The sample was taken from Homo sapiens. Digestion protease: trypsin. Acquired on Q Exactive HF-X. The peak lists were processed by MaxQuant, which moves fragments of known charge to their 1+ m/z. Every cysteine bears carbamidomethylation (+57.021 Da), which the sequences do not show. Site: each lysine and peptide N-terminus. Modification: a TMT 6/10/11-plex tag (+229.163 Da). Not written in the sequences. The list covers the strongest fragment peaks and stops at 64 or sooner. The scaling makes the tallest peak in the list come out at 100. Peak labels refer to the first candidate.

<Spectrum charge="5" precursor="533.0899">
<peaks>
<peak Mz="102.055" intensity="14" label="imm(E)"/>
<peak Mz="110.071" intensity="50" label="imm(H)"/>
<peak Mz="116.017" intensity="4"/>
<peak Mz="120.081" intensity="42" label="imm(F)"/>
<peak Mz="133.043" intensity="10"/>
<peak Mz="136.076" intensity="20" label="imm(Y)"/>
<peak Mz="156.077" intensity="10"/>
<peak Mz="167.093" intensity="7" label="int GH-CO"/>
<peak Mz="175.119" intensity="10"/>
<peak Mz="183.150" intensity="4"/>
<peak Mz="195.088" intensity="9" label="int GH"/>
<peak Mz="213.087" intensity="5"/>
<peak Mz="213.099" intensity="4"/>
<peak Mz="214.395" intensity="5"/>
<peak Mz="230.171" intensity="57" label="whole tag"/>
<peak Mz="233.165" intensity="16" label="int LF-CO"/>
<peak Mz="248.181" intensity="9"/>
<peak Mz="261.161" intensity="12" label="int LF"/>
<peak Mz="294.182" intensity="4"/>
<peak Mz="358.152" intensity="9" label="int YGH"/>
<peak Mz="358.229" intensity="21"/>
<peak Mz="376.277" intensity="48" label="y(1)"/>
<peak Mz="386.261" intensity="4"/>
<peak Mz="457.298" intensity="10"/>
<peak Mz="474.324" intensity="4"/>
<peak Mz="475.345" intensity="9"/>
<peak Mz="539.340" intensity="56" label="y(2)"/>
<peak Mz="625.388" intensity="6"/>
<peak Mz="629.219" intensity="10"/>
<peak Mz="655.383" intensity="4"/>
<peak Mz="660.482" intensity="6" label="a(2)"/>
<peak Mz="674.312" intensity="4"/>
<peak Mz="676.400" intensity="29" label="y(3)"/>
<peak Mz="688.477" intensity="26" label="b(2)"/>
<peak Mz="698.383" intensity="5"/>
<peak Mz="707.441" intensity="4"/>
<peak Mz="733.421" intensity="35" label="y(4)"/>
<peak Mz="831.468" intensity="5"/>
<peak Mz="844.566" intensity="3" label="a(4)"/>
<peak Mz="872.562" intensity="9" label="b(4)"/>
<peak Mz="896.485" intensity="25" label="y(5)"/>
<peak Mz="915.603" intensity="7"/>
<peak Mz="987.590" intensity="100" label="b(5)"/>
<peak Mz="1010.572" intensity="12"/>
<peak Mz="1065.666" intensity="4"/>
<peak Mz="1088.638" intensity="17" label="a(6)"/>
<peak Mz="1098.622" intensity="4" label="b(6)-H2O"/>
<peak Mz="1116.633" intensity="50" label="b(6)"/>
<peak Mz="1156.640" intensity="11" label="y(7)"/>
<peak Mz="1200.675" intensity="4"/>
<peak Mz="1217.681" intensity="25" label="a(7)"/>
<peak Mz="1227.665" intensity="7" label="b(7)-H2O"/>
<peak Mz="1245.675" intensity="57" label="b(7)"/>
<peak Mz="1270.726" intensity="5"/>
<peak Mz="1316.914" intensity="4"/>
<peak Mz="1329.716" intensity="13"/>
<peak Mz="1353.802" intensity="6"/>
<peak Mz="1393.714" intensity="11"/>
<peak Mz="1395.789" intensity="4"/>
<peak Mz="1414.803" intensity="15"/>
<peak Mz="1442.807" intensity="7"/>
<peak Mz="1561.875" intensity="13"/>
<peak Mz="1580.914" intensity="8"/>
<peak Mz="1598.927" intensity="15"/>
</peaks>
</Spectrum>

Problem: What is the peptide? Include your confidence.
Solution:
1. TKPSDEEM[+15.9949]LFIYGHYK - 0.99

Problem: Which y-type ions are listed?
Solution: y1, y2, y3, y4, y5 and y7.

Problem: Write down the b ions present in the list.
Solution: b2, b4, b5, b6 and b7.

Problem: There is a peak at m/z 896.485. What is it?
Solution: You are looking at y(5) at m/z 896.485, which corresponds to the last 5 residues (YGHYK), charge 1+.